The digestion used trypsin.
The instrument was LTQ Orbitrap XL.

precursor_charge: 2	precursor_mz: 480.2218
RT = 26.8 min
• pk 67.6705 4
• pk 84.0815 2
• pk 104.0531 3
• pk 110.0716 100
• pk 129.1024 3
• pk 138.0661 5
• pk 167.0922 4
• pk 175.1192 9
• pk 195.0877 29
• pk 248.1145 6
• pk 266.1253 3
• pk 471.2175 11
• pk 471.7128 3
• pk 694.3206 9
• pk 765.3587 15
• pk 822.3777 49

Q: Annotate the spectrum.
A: y1 +R = 175.1192, y6 = 694.3206, y7 +A = 765.3587, y8 +G = 822.3777, b2 +HG = 195.0877, b3 +A = 266.1253, b3-H2O = 248.1145, a2 = 167.0922, precursor-H2O++ = 471.2175, precursor-NH3++ = 471.7128, imm M = 104.0531, imm H = 110.0716

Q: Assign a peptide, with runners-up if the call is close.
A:
  HGATSEMAR, 0.99

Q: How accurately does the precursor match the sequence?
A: The mass error is 0.0 ppm, as the calculated m/z is 480.2218.

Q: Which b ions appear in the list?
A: b2 and b3.